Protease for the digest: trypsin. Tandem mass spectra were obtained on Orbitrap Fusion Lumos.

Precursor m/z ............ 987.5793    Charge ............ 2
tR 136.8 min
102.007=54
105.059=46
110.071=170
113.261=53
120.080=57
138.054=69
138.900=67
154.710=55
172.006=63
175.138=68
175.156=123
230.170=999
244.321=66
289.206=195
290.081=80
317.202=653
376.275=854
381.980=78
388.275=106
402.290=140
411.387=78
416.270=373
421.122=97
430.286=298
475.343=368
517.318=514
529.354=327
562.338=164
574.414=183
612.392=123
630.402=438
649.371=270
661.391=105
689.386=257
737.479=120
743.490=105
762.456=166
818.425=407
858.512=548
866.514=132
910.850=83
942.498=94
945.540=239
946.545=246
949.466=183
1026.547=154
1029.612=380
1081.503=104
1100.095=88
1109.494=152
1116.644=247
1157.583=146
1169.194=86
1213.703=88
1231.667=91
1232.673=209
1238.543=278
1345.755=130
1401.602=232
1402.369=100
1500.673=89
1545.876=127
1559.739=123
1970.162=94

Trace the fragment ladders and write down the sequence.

The precursor ion at m/z 987.5793 carries charge 2+, so its neutral mass is 1973.144 Da.

y series, reading in from the C-terminus, initial value water plus a proton (19.018):
y1 376.275: +357.257 = K(+229.16)
y(n) 562.338: +186.063 = perhaps W, or A + D, or E + G (order unknown)
y(n) 649.371: +87.033 = S
y(n) 762.456: +113.085 = L/I
y(n) 1029.612: +267.156 = residues left unassigned
y(n) 1116.644: +87.032 = S
y(n) 1231.667: +115.023 = D
Spacing between the final y ion and MH+: 742.48 = residues left unassigned

The b ladder begins at 1.007 (a proton) and is read from the N-terminus:
b1 317.202: +316.195 = S with the terminal +229.16
b2 430.286: +113.084 = L/I
b3 517.318: +87.032 = S
b4 630.402: +113.084 = L/I
b5 743.490: +113.088 = L/I
b6 858.512: +115.022 = D
b7 945.540: +87.028 = S

Partial sequence: (+229.16)-SLSLLDS(267.156 Da)LS(186.063 Da)K(+229.16). L = Leu or Ile.

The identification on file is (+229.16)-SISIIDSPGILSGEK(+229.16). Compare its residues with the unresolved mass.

267.156 Da is PGI, whose residues add up to 267.158.
186.063 Da is GE, whose residues add up to 186.064.
Its calculated mass is 1973.145 Da, and the precursor gives 1973.144.

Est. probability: 99%
Fragment assignments: 230.170 is cleaved tag, 289.206 is a1, 317.202 is b1, 376.275 is y1, 402.290 is a2, 430.286 is b2, 517.318 is b3, 562.338 is y3, 612.392 is b4-H2O, 630.402 is b4, 649.371 is y4, 743.490 is b5, 762.456 is y5, 858.512 is b6, 945.540 is b7, 946.545 is b7 iso1, 1029.612 is y8, 1116.644 is y9, 1231.667 is y10